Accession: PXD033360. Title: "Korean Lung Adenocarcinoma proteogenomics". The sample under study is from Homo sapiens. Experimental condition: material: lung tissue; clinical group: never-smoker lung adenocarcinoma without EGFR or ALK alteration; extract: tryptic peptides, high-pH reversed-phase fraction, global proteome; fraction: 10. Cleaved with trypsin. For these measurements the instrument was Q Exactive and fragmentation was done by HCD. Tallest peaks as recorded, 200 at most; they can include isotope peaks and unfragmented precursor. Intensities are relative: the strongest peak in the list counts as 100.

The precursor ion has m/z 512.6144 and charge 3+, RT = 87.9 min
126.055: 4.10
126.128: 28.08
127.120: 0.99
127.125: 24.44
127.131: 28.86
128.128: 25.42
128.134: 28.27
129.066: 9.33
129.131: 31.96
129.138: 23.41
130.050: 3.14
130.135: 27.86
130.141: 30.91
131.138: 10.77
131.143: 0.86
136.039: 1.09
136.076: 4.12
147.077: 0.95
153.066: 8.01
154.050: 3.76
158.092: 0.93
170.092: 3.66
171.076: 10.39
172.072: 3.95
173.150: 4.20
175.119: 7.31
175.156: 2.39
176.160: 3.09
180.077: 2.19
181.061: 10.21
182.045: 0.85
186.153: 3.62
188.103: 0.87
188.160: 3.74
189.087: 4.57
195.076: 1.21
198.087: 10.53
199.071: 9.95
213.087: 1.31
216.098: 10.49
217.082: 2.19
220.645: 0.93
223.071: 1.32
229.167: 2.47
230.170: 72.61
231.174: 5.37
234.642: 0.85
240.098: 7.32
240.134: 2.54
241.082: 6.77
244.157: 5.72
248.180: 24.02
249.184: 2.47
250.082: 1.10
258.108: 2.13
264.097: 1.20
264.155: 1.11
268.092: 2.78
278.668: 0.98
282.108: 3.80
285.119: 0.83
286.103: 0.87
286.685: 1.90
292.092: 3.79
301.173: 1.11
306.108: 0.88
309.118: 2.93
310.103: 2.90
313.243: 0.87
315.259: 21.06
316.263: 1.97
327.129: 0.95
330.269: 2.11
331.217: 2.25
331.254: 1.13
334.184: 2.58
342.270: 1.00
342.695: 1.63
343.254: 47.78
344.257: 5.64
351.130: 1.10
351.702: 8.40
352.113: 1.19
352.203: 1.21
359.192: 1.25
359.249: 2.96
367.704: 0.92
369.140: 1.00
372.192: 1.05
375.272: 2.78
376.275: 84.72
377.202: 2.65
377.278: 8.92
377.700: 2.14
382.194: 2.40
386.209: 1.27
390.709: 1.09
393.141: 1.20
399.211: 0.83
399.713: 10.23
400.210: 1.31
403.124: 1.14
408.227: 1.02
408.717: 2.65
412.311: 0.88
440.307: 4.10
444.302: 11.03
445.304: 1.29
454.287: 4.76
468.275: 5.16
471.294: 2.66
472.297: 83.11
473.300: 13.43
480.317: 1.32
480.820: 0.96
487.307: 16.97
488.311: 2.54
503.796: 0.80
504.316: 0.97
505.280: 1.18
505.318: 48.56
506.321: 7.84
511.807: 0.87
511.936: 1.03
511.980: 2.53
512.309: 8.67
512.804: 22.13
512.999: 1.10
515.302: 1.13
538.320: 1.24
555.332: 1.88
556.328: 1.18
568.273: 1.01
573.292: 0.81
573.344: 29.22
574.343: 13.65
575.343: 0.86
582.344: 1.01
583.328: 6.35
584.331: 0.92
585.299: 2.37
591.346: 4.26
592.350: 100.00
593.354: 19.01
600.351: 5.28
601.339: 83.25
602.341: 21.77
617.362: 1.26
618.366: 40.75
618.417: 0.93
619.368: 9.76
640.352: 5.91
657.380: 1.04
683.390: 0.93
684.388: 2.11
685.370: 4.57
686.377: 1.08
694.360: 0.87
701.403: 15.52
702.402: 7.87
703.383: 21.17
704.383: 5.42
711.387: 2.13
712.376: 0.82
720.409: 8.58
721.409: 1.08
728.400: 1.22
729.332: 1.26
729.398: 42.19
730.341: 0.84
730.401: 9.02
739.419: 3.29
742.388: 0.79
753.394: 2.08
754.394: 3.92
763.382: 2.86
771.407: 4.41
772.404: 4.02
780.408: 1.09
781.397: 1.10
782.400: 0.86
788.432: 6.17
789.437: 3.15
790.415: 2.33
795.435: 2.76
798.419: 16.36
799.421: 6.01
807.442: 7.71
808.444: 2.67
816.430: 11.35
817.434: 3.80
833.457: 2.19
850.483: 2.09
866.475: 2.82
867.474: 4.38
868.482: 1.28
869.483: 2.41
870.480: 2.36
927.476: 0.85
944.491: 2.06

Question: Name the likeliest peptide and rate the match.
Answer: (tmt)-IEEQSQSEK(tmt) 99%

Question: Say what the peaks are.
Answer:
m/z 376.275: y1
m/z 505.318: y2
m/z 592.350: y3
m/z 720.409: y4
m/z 807.442: y5
m/z 343.254: b1
m/z 472.297: b2
m/z 601.339: b3
m/z 729.398: b4
m/z 816.430: b5
m/z 944.491: b6
m/z 359.249: y1-NH3
m/z 487.307: y2-H2O
m/z 244.157: y2-H2O++
m/z 574.343: y3-H2O
m/z 702.402: y4-H2O
m/z 703.383: y4-NH3
m/z 351.702: y4-H2O++
m/z 790.415: y5-NH3
m/z 454.287: b2-H2O
m/z 583.328: b3-H2O
m/z 711.387: b4-H2O
m/z 712.376: b4-NH3
m/z 798.419: b5-H2O
m/z 315.259: a1
m/z 444.302: a2
m/z 573.344: a3
m/z 701.403: a4
m/z 788.432: a5
m/z 188.103: internal QS-CO
m/z 189.087: internal SE-CO
m/z 198.087: internal QS-H2O
m/z 199.071: internal SE-H2O
m/z 216.098: internal QS
m/z 217.082: internal SE
m/z 240.098: internal EQ-H2O
m/z 258.108: internal EQ
m/z 230.170: tag ion
m/z 126.128: reporter
m/z 127.120: reporter
m/z 127.125: reporter
m/z 127.131: reporter
m/z 128.128: reporter
m/z 128.134: reporter
m/z 129.131: reporter
m/z 129.138: reporter
m/z 130.135: reporter
m/z 130.141: reporter
m/z 131.138: reporter
m/z 131.143: reporter
m/z 231.174: tag ion isotope
m/z 316.263: a1 isotope
m/z 344.257: b1 isotope
m/z 352.203: y4-H2O++ isotope
m/z 377.278: y1 isotope
m/z 445.304: a2 isotope
m/z 473.300: b2 isotope
m/z 488.311: y2-H2O isotope
m/z 506.321: y2 isotope
m/z 575.343: y3-H2O isotope
m/z 584.331: b3-H2O isotope
m/z 593.354: y3 isotope
m/z 602.341: b3 isotope
m/z 704.383: y4-NH3 isotope
m/z 721.409: y4 isotope
m/z 730.401: b4 isotope
m/z 789.437: a5 isotope
m/z 799.421: b5-H2O isotope
m/z 808.444: y5 isotope
m/z 817.434: b5 isotope

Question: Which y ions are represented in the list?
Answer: y1, y2, y3, y4 and y5.